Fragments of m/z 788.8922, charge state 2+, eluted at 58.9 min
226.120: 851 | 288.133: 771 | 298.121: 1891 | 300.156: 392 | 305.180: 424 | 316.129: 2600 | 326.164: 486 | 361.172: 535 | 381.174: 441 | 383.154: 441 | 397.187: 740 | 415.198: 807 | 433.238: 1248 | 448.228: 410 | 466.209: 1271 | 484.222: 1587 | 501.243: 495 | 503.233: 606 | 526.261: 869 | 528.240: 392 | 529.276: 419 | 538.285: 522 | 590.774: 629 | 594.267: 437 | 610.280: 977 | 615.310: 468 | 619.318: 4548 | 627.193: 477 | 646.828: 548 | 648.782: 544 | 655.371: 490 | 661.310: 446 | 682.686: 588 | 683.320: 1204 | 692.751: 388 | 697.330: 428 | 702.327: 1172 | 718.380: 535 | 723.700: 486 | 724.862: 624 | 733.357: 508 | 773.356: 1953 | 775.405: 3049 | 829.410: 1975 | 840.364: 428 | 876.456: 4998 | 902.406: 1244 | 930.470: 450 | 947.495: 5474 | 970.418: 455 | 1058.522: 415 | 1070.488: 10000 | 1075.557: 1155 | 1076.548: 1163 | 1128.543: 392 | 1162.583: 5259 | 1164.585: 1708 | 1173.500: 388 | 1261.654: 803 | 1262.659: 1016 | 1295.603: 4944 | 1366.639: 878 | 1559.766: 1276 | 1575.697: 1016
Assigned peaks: 433.238 y4, 619.318 y5 +W, 718.380 y6 +V, 775.405 y7 +G, 876.456 y8 +T, 947.495 y9 +A, 1075.557 y10 +Q, 538.285 y10++, 1162.583 y11 +S, 1261.654 y12 +V, 316.129 b2 +EW, 415.198 b3 +V, 930.470 y9-NH3, 1058.522 y10-NH3, 529.276 y10-H2O++, 298.121 b2-H2O, 397.187 b3-H2O, 484.222 b4-H2O, 683.320 b6-H2O, 288.133 a2, 501.243 int(WVSQ), 1262.659 y12 isotope
Top hit: EWVSQATGVWTANK (0.99)
PTMs: none
Formula: C71H105N19O22
Intensity explained: 48%
Cleavages seen: 9 of 13
Order taken from the database: E1-W2, T11-K14

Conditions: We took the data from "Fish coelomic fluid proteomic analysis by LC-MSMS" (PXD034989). Proteolysis was carried out with trypsin. MS/MS acquired on timsTOF Pro.